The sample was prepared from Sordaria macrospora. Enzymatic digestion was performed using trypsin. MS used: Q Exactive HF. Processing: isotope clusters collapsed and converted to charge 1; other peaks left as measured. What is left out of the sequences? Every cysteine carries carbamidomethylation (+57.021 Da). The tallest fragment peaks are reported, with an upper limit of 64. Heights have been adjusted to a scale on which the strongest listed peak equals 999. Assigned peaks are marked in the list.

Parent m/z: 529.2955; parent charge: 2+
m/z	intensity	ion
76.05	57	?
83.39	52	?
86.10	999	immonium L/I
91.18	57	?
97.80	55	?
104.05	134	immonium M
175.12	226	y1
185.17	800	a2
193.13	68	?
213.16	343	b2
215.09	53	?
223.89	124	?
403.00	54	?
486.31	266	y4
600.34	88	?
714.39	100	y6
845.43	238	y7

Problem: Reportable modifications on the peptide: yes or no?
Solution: No, none to report.

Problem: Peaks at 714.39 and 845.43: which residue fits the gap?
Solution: gap=131.04; residue=methionine (M); residue mass=131.04

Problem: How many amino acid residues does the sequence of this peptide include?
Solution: The peptide is 9 residues long.

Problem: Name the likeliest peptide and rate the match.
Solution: VLMNNPTIR - 0.99

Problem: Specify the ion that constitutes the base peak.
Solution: At m/z 86.10: immonium L/I, corresponding to the immonium ion of leucine or isoleucine.

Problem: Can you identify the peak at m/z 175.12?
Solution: m/z 175.12 is assigned as y1, that is, the last residue (R), charge 1+.